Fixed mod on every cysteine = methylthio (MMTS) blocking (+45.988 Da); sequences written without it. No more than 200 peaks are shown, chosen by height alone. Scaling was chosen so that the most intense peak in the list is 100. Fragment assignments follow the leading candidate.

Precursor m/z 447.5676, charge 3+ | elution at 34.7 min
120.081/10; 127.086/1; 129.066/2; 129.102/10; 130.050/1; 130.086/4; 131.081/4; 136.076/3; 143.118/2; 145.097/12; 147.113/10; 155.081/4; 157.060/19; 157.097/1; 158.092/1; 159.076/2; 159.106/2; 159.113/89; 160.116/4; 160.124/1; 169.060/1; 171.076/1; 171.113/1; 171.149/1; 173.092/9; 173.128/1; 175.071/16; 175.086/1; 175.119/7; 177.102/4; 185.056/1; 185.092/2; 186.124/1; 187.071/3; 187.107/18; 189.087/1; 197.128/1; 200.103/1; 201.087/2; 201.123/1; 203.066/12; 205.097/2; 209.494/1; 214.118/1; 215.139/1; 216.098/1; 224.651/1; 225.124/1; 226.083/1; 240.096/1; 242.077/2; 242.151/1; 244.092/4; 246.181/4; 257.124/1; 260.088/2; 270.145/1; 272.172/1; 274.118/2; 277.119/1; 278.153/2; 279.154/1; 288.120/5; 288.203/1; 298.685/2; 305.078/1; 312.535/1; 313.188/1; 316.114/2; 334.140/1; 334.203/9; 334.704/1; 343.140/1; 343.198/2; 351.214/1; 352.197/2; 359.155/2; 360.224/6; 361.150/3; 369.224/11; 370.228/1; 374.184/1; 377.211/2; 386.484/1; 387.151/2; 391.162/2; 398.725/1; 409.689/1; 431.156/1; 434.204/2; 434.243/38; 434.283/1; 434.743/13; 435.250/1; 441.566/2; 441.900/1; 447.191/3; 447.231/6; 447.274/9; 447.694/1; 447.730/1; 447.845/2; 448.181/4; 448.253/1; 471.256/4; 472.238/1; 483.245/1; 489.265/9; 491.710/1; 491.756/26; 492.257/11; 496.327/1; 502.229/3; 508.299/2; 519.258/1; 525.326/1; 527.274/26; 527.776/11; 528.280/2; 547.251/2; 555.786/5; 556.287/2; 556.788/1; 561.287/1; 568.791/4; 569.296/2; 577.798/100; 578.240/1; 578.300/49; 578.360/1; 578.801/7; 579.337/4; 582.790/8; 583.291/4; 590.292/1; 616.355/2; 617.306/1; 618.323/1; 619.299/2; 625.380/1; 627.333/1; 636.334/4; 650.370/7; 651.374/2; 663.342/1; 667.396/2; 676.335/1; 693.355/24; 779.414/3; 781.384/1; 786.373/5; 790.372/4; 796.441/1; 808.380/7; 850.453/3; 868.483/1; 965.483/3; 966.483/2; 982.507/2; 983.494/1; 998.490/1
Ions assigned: 175.119: y1, 272.172: y2, 369.224: y3, 525.326: y4, 298.685: y5^2, 667.396: y6, 334.203: y6^2, 796.441: y7, 398.725: y7^2, 434.243: y8^2, 982.507: y9, 491.756: y9^2, 527.274: y10^2, 577.798: y11^2, 627.333: y12^2, 187.107: b2, 158.092: y1-NH3, 351.214: y3-H2O, 352.197: y3-NH3, 508.299: y4-NH3, 579.337: y5-NH3, 650.370: y6-NH3, 779.414: y7-NH3, 850.453: y8-NH3, 965.483: y9-NH3, 483.245: y9-NH3^2, 568.791: y11-H2O^2, 618.323: y12-H2O^2, 270.145: b3-H2O, 159.113: a2, 441.566: prec-H2O^3, 145.097: internal TA-CO, 155.081: internal TA-H2O, 159.076: internal AD-CO, 173.092: internal TA, 173.128: internal VT-CO, 187.071: internal AD, 201.087: internal AE, 201.123: internal VT, 288.120: internal TAD, 316.114: internal DAE, 359.155: internal TADA, 387.151: internal ADAE, 160.116: a2 M+1, 334.704: y6^2 M+1, 370.228: y3 M+1, 434.743: y8^2 M+1, 441.900: prec-H2O^3 M+1, 492.257: y9^2 M+1, 527.776: y10^2 M+1, 528.280: y10^2 M+2, 569.296: y11-H2O^2 M+1, 578.300: y11^2 M+1, 578.801: y11^2 M+2, 651.374: y6-NH3 M+1, 966.483: y9-NH3 M+1
Suggested sequence: SVTADAEAARPPR, 99%
Mods: none
Elemental formula: C55H93N19O20
Calculated mass: 1339.6844 Da
Mass error: -2.6 ppm
Explained intensity: 63%
Cleavages seen: 12 of 12
Measured neutral mass: 1339.681 Da
Stretches of unproven order: none
Probably co-isolated: SDGFENVK/2 at m/z 448.21, with 147.113: y1, 203.066: b2, 246.181: y2, 260.088: b3, 360.224: y3, 489.265: y4, 636.334: y5, 693.355: y6, 808.380: y7

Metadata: The sample under study is from Marchantia polymorpha. Cleaved with trypsin. Fragmentation: HCD; instrument: Orbitrap Exploris 480.